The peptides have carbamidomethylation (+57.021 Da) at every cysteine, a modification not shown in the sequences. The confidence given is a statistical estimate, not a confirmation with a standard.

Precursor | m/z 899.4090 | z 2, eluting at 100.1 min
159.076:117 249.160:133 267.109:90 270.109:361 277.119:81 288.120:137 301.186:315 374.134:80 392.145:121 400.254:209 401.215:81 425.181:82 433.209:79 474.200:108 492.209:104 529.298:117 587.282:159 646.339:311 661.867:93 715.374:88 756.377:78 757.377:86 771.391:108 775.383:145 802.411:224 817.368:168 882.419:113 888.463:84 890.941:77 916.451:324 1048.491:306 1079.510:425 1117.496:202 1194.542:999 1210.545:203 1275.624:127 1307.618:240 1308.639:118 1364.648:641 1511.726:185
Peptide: EDFMNICIEPDTVSK [fairly high]
Mods: only the fixed ones | Theoretical neutral mass: 1796.7961 Da | Mass error: +4.1 ppm | Matched intensity: 16% | Bond coverage: 6 of 14 | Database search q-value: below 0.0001 | Protein match: Acylglycerol kinase, mitochondrial (Agk, G3HGK7) | Protein positions: 327-341 | Observed mass: 1796.803 Da
Interpreted peaks: b3-18 374.134, b3 392.145, y6 646.339, y7-18 757.377, y7 775.383, y8 888.463, y9 1048.491, y11 1275.624

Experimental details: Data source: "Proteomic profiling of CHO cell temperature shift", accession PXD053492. organism=Cricetulus griseus. The sample: strain: CHO-K1 (monoclonal antibody producing); material: cells; medium: SFM-II; treatment: 37 °C (no shift). Digestion was done with trypsin. The fragmentation method was HCD, and the measurements were made on Orbitrap Eclipse.